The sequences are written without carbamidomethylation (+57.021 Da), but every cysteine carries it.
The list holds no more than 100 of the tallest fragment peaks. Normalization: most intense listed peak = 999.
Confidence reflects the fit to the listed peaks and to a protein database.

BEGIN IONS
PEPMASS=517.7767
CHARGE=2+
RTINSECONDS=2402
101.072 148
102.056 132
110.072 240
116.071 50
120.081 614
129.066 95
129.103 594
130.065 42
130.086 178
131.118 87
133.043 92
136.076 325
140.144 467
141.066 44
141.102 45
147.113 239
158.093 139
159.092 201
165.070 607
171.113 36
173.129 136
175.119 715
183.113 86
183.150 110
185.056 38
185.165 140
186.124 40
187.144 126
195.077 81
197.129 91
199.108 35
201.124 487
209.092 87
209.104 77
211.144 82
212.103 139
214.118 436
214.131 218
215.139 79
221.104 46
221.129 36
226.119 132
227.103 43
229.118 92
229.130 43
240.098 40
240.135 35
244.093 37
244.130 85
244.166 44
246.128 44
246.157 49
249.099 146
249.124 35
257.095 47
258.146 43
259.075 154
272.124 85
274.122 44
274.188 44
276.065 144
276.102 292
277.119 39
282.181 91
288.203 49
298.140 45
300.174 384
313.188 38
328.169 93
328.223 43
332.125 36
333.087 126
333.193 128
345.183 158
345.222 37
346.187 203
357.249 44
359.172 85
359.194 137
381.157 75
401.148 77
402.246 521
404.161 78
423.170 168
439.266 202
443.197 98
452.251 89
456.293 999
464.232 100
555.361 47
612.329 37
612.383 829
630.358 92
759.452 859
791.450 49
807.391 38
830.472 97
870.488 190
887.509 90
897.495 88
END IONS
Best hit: M(+15.99)QFGVPLAR
Reliability: 0.99
Modified residues: oxidation on M1
Formula: C46H75N13O12S
Theoretical neutral mass: 1033.5379 Da
Matched intensity: 37%
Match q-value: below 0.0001
Protein: Glutaryl-CoA dehydrogenase, mitochondrial (GCDH, Q92947)
Protein positions: 320-328
Organism: Homo sapiens
Precursor neutral mass: 1033.539 Da
Order not fixed by the main ion series: P6-L7
Labelled peaks: {"y(4)": 456.293, "y(7)": 759.452, "y(6)": 612.383, "y(1)": 175.119, "F immonium": 120.081, "b(2)": 276.102, "y(4)-NH3": 439.266, "y(8)-NH3": 870.488, "b(3)": 423.170, "b(2)-NH3": 259.075, "Q immonium": 101.072, "b(2)-CH4SO": 212.103, "y(1)-NH3": 158.093, "internal PLA": 282.181, "y(8)": 887.509, "b(3)-CH4SO": 359.172, "y(2)": 246.157, "y(5)": 555.361, "y(2)-NH3": 229.130}

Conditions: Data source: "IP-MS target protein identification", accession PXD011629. Proteolysis was carried out with trypsin. Fragmentation mode: HCD.